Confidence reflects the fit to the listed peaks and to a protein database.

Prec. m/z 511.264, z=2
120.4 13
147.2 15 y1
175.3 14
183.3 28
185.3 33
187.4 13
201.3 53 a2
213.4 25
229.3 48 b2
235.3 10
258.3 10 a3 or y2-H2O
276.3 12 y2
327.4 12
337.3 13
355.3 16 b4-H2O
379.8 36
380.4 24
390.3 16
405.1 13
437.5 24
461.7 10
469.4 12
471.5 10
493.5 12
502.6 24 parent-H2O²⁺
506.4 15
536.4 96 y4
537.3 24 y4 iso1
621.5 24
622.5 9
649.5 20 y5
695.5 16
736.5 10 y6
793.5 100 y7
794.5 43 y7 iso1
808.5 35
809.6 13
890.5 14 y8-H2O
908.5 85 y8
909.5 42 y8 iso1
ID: LDGSLPYEK
Confidence in the match: 0.99
Mods: none
Chemical formula: C46H72N10O16
Theoretical neutral mass: 1020.5128 Da
Share of listed intensity explained: 59%
Backbone bonds with an ion: 7 of 8
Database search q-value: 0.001
Precursor neutral mass: 1020.513 Da

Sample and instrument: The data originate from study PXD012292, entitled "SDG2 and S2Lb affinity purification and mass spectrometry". organism=Arabidopsis thaliana. Sample details: material: seedlings; time: 10 days old. Enzymatic digestion was performed using trypsin. Acquisition was done on Orbitrap Fusion. Fragment m/z values are accurate only to about 0.5.